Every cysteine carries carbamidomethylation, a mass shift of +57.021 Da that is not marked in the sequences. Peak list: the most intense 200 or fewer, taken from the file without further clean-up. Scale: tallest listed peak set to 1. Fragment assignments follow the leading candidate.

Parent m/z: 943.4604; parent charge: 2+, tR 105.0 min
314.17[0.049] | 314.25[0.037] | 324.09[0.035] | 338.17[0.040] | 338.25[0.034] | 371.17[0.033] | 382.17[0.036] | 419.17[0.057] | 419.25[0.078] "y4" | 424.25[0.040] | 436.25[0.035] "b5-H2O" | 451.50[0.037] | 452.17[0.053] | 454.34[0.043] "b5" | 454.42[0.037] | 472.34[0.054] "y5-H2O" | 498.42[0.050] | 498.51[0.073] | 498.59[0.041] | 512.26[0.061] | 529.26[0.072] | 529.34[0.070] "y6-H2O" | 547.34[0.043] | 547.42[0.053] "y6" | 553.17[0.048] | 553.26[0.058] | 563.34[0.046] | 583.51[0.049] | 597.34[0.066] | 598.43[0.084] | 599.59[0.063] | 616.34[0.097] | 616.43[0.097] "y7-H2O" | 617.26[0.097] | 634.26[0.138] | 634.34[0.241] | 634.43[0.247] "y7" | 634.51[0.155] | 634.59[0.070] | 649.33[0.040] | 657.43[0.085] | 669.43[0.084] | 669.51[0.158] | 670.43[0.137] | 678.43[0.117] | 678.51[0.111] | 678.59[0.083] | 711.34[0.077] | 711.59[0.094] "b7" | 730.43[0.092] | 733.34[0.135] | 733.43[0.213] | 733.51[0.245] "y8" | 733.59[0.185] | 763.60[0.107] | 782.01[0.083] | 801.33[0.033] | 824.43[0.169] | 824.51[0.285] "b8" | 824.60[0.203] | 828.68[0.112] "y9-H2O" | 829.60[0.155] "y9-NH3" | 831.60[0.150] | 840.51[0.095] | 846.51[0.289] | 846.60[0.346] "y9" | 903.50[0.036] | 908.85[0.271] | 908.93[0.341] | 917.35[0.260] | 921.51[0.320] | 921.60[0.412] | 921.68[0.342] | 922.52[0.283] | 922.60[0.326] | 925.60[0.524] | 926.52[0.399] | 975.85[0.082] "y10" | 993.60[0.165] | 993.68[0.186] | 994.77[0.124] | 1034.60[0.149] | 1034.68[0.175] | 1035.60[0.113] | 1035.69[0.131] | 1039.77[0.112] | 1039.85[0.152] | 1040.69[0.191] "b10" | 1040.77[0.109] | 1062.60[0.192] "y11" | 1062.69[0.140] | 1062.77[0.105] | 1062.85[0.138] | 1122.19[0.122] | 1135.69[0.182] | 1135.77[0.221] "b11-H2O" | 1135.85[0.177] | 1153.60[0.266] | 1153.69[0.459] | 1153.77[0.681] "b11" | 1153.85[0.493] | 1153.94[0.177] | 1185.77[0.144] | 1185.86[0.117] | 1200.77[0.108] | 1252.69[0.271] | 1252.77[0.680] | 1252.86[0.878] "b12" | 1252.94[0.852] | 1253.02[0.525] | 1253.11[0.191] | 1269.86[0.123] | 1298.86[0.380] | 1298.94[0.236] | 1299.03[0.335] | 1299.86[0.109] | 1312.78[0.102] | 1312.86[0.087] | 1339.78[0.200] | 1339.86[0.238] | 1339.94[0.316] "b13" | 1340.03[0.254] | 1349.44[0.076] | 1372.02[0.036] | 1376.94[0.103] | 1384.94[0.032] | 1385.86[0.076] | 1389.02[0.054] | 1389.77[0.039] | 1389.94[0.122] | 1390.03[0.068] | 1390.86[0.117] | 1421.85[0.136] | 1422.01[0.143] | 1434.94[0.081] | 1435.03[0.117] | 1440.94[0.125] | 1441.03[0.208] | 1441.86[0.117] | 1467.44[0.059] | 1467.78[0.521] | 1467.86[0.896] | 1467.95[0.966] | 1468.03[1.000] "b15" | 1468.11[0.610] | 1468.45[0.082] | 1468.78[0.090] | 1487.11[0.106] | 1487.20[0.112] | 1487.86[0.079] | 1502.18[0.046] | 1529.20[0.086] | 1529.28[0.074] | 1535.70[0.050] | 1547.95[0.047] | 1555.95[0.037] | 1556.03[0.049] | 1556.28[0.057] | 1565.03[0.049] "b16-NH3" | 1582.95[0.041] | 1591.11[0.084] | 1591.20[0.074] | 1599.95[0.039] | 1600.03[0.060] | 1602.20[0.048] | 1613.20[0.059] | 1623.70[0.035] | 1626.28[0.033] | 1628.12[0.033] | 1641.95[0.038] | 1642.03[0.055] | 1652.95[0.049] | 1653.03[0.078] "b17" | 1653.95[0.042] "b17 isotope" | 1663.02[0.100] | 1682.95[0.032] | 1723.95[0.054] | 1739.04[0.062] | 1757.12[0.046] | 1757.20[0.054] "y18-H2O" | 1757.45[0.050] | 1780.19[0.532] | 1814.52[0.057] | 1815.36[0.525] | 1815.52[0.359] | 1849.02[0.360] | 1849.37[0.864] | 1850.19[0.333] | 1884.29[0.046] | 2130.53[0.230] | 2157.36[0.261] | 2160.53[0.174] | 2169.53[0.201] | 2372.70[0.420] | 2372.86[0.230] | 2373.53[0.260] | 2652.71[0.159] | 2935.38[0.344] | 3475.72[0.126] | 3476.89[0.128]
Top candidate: [Gln->pyro-Glu]-QGAITQEISEIVSGANAQS, 0.90
Formula: C78H128N22O32
Theoretical neutral mass: 1884.9065 Da
Bond coverage: 10 of 18
Protein match: ATP synthase gamma chain (atpG, Q6MS93)
Protein positions: 262-280
Order taken from the database: Q1-T5, Q6-E7, G14-A15, N16-A17, Q18-S19

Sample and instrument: The study's record names Mycoplasmoides genitalium G37 and Mycoplasma mycoides subsp. capri str. GM12. The study tests whether the surface protein hexosylation system, which uses hexoses cleaved from exogenous oligosaccharides, is conserved in minimal-genome mycoplasmas, including the synthetic minimal bacterium JCVI-Syn3A. Membrane-enriched proteins were digested and analysed by LC-MS/MS to find hexosylated peptides and sites. Digestion of the proteins employed trypsin. The instrument in this experiment was LTQ Orbitrap Velos Pro. Fragment masses are of low resolution, good to about 0.5 m/z.